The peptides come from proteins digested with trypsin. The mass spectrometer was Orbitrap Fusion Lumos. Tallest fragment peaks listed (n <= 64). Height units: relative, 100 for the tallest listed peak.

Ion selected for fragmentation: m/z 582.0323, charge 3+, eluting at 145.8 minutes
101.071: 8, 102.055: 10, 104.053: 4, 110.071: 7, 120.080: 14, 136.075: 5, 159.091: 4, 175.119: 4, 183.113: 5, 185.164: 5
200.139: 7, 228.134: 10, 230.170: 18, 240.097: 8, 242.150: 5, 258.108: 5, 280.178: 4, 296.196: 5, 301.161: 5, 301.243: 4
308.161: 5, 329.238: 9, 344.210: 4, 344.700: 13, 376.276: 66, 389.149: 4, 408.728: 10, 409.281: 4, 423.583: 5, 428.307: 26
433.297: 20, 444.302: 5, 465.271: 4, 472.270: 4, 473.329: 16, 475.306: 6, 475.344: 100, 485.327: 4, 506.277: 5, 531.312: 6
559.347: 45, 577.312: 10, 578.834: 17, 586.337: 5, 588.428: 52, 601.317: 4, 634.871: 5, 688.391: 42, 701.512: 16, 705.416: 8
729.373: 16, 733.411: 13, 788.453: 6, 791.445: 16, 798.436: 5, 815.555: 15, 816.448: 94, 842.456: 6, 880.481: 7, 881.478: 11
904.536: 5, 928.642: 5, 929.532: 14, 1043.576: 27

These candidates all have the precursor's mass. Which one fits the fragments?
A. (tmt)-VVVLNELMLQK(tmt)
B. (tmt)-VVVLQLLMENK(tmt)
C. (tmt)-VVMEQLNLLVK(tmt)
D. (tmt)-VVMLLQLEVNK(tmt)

C - (tmt)-VVMEQLNLLVK(tmt). Matches (b and y ions) = 3 for A, 3 for B, 13 for C and 4 for D.

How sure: 99%
Peaks accounted for: 475.344 [y2], 816.448 [b5], 376.276 [y1], 588.428 [y3], 559.347 [b3], 688.391 [b4], 1043.576 [b7], 428.307 [b2], 230.170 [whole tag], 701.512 [y4], 815.555 [y5], 929.532 [b6], 228.134 [int(LN)], 102.055 [imm. E], 329.238 [b1], 240.097 [int(EQ-H2O)], 101.071 [imm. Q], 200.139 [int(LN-CO)], 788.453 [a5], 258.108 [int(EQ)], 798.436 [b5-H2O], 928.642 [y6], 242.150 [int(QL)], 301.243 [a1], 104.053 [imm. M], 389.149 [int(MEQ)]